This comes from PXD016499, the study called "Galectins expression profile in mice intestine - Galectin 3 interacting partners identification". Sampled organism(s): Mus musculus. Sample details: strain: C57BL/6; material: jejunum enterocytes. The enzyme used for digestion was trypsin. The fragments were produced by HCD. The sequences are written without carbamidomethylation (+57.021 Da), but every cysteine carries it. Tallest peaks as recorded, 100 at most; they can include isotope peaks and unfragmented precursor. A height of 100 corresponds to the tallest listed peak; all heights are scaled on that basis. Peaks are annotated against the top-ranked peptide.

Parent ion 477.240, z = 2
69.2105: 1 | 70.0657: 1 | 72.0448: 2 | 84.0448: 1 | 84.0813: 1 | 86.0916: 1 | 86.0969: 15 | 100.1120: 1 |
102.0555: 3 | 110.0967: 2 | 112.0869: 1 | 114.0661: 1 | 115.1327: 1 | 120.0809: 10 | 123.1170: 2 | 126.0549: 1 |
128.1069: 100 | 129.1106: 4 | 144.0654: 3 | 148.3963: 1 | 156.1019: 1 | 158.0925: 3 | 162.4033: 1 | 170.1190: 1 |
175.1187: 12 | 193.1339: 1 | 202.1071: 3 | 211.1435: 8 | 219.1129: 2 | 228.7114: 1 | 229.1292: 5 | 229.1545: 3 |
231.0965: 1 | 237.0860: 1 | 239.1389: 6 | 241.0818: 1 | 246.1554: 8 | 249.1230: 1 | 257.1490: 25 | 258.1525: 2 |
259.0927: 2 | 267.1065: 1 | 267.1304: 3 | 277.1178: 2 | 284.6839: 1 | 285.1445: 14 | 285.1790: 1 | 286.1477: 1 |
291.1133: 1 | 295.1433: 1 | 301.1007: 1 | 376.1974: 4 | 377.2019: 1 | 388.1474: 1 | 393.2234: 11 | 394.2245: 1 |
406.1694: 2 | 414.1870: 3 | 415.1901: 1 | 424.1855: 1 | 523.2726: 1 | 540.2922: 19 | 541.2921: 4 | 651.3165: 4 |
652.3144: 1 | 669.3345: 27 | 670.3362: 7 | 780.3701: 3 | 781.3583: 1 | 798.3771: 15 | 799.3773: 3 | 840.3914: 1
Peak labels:
y1	175.1187
y2	246.1554
y3	393.2234
y4	540.2922
y5	669.3345
y6	798.3771
b1	156.1019
b2	285.1445
b3	414.1870
y1-NH3	158.0925
y2-NH3	229.1292
y3-NH3	376.1974
y6-H2O	780.3701
b2-H2O	267.1304
a1	128.1069
a2	257.1490
FA internal	219.1129
EE-CO internal	231.0965
EE-H2O internal	241.0818
EF-CO internal	249.1230
EE internal	259.0927
EF internal	277.1178
FF internal	295.1433
EFF internal	424.1855
immonium E-H2O	84.0448
immonium L/I	86.0969
immonium E	102.0555
immonium R-NH3	112.0869
immonium F	120.0809
a1 isotope	129.1106
a2 isotope	258.1525
b2 isotope	286.1477
y3-NH3 isotope	377.2019
y3 isotope	394.2245
b3 isotope	415.1901
y4 isotope	541.2921
y5 isotope	670.3362
y6 isotope	799.3773
Peptide: [Acetyl]-LEEFFAR
Reliability: 85%
Other contenders: something unlisted (confidence 15%)
PTMs: acetylation on the N-terminus | Molecular formula: C45H64N10O13 | Calculated monoisotopic mass: 952.4654 Da | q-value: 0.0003 | Source protein: Glucose-6-phosphate 1-dehydrogenase X (G6pdx, Q00612) | Organism: Mus musculus | Neutral mass: 952.465 Da | Stretches of unproven order: none